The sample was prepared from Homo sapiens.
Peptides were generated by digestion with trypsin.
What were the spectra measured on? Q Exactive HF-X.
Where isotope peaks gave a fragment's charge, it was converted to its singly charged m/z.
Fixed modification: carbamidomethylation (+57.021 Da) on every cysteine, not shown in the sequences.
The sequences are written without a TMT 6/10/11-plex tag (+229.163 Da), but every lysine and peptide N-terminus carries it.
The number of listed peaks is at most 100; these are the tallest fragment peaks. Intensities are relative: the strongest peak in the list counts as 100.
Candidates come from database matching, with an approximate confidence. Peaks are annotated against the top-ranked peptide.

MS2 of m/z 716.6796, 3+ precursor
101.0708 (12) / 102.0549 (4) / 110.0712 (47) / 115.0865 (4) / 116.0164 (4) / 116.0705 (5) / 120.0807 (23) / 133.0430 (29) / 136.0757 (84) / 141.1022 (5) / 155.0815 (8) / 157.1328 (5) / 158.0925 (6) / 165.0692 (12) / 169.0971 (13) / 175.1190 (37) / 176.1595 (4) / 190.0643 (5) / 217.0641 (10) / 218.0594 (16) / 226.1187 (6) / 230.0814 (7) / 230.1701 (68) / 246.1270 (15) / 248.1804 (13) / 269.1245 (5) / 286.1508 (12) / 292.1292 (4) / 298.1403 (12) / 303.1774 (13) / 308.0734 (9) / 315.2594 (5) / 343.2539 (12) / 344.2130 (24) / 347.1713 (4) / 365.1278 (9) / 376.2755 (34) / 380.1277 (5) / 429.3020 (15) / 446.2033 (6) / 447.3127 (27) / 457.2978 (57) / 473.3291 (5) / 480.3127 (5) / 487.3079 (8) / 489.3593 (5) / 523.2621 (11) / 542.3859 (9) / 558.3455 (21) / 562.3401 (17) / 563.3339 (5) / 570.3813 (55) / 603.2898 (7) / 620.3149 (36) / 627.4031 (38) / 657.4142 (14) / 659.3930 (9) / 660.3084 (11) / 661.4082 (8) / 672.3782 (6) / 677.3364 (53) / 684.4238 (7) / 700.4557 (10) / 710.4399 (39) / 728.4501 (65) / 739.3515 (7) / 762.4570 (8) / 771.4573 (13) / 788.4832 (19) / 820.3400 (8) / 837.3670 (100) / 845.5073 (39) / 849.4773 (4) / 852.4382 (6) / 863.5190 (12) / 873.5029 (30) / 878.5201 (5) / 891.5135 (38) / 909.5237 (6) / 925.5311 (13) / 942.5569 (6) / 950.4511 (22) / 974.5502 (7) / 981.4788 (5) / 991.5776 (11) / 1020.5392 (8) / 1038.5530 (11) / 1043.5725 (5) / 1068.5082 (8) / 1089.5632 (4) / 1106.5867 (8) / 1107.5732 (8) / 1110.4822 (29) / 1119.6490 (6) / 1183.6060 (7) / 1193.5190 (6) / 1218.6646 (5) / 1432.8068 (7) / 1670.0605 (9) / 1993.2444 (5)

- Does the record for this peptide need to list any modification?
  Yes, report oxidation on M7.

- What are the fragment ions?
    175.12 y1+ +R
  303.18 y2+ +Q
  523.26 y4+ +GY
  620.31 y5+ +P
  677.34 y6+ +G
  837.37 y7+ +C
  950.45 y8+ +I
  1110.48 y9+ +C
  344.21 b1+ +N
  457.30 b2+ +L
  570.38 b3+ +I
  627.40 b4+ +G
  728.45 b5+ +T
  891.51 b6+ +Y
  1038.55 b7+ +M[Oxidation]
  158.09 y1-NH3+
  286.15 y2-NH3+
  603.29 y5-NH3+
  660.31 y6-NH3+
  820.34 y7-NH3+
  1193.52 y10-CH4SO+
  710.44 b5-H2O+
  873.50 b6-H2O+
  974.55 b7-CH4SO+
  1020.54 b7-H2O+
  429.30 a2+
  542.39 a3+
  700.46 a5+
  863.52 a6+
  155.08 int. GP
  190.06 int. CG-CO
  218.06 int. CG
  292.13 int. YQ
  308.07 int. M[Oxidation]C
  446.20 int. PGYQ
  101.07 Q immonium
  133.04 C(cam) immonium
  136.08 Y immonium
  230.17 whole tag

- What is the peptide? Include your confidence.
  NLIGTYM[Oxidation]CICGPGYQR 99%

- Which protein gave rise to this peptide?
  Fibrillin-1 (FBN1, P35555), residues 2267 to 2282.

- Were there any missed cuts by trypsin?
  Count: 0.